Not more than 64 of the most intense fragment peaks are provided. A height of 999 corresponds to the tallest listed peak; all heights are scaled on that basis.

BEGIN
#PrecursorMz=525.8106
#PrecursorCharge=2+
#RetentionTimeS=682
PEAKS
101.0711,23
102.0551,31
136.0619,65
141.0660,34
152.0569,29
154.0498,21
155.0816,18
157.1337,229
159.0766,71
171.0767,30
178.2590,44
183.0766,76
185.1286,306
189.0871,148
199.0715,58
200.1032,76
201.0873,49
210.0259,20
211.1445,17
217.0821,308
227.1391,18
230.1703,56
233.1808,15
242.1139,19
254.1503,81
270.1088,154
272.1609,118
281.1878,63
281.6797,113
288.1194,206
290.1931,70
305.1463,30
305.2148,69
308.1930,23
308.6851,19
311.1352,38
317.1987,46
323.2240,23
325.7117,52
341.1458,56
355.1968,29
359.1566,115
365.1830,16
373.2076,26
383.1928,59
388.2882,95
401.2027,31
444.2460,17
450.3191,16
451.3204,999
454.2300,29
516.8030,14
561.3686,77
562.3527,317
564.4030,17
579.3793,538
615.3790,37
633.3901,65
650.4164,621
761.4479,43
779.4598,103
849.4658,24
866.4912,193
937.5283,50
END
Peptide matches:
1. IASEAQK[TMTpro] 0.80
2. LASEAQK[TMTpro] 0.15
The sequence fits with Ile and with Leu.
Neutral mass: 1049.607 Da
Fragment ions (top candidate): 451.32 [y1], 650.42 [y3], 579.38 [y2], 562.35 [y2-NH3], 217.08 [int SE], 185.13 [b2], 157.13 [a2], 288.12 [int ASE], 866.49 [y5], 270.11 [int ASE-H2O], 189.09 [int SE-CO], 272.16 [b3], 359.16 [int ASEA], 779.46 [y4], 254.15 [b3-H2O], 561.37 [y2-H2O], 183.08 [int EA-H2O], 200.10 [int AQ], 159.08 [int AS], 305.21 [cleaved tag], 633.39 [y3-NH3], 383.19 [b4-H2O], 199.07 [int SE-H2O], 937.53 [y6], 201.09 [int EA], 761.45 [y4-H2O], 141.07 [int AS-H2O], 102.06 [imm E], 401.20 [b4], 454.23 [b5-H2O], 373.21 [a4], 849.47 [y5-NH3], 101.07 [imm Q], 516.80 [parent-H2O^2]

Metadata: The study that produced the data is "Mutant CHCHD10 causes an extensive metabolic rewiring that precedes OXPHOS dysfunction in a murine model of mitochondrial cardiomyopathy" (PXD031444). Source species: Mus musculus. Sample conditions: material: heart. Cleaved with trypsin. Instrument: Orbitrap Fusion Lumos, HCD.